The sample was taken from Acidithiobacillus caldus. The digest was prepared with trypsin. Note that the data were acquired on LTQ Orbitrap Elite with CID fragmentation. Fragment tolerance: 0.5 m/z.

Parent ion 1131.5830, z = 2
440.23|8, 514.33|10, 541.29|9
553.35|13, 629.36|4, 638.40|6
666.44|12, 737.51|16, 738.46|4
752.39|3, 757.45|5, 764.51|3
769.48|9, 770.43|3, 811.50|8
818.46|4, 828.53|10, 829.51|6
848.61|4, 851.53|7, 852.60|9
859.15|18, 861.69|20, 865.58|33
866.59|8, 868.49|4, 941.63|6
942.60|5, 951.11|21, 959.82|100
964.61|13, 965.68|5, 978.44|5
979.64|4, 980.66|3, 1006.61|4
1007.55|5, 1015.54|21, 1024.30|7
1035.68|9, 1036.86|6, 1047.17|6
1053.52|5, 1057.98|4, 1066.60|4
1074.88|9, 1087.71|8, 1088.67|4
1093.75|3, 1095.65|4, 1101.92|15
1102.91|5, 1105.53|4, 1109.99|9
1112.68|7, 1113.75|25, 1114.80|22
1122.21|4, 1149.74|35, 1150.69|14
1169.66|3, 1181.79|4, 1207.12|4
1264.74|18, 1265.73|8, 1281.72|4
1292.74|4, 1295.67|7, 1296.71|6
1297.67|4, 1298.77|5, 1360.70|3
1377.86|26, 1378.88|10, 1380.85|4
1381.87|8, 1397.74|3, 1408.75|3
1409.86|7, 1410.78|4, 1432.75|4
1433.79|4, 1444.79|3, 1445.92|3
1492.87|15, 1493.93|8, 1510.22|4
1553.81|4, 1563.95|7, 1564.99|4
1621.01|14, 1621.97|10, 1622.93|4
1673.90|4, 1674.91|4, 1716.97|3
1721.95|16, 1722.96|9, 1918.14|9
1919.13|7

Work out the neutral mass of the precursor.
2261.151 Da, calculated as (m/z − 1.00728) × 2.

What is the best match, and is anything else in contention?
NTEPVTGADLDNAVQALLQHR (near certain)

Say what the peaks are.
{"y_3": 440.23, "b_5": 541.29, "y_4": 553.35, "y_5": 666.44, "y_6": 737.51, "y_6 isotope": 738.46, "b_8-H2O": 752.39, "b_8": 770.43, "y_7-NH3": 848.61, "y_16-H2O++": 852.60, "y_16++": 861.69, "y_7": 865.58, "y_7 isotope": 866.59, "b_9-NH3": 868.49, "y_18++": 959.82, "y_8": 964.61, "y_8 isotope": 965.68, "y_19++": 1024.30, "y_9": 1035.68, "y_9 isotope": 1036.86, "y_20++": 1074.88, "b_11-H2O": 1095.65, "y_10": 1149.74, "y_10 isotope": 1150.69, "y_11": 1264.74, "y_11 isotope": 1265.73, "b_13-NH3": 1281.72, "b_13": 1298.77, "y_12-NH3": 1360.70, "y_12": 1377.86, "y_12 isotope": 1378.88, "b_14": 1397.74, "y_13": 1492.87, "y_13 isotope": 1493.93, "y_14": 1563.95, "y_14 isotope": 1564.99, "y_15": 1621.01, "y_15 isotope": 1621.97, "y_16": 1721.95, "y_16 isotope": 1722.96, "y_18": 1918.14, "y_18 isotope": 1919.13}

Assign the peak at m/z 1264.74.
Peak at m/z 1264.74, assigned y_11: the last 11 residues (DNAVQALLQHR), charge 1+.

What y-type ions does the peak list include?
y3, y4, y5, y6, y7, y8, y9, y10, y11, y12, y13, y14, y15, y16, y18, y19 and y20.

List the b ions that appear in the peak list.
b5, b8, b13 and b14.